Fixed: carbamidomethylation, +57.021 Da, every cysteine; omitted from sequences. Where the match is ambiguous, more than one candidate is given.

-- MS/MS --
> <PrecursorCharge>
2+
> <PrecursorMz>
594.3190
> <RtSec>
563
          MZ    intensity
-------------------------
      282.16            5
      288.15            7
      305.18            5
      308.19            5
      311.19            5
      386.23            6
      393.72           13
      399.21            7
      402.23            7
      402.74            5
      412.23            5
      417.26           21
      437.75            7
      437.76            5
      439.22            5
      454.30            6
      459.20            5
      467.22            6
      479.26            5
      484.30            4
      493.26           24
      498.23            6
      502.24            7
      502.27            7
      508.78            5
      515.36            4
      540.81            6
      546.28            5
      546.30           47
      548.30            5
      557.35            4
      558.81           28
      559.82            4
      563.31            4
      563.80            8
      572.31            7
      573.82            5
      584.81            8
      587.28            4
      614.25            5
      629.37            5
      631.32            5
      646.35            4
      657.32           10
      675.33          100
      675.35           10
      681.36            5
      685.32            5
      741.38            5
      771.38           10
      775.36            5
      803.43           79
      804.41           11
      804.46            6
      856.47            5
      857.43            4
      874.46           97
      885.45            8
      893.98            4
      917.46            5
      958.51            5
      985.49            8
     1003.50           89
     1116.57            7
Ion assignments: 546.28 [y4]; 675.33 [y5 +E]; 803.43 [y6 +K]; 874.46 [y7 +A]; 1003.50 [y8 +E]; 502.27 [y8^2]; 1116.57 [y9 +L]; 558.81 [y9^2]; 771.38 [b7]; 657.32 [y5-H2O]; 856.47 [y7-H2O]; 857.43 [y7-NH3]; 985.49 [y8-H2O]
What it could be:
1. ALEAKEELER: 99%
PTMs: none | Theoretical neutral mass: 1186.6194 Da | Precursor mass error: +3.4 ppm | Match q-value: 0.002 | Neutral mass: 1186.623 Da | Termini: one end was not made by the enzyme

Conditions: Organism of origin: Mus musculus. Recorded for this sample: method: nanoLC-MS/MS, timsTOF Pro. For digestion, trypsin was used.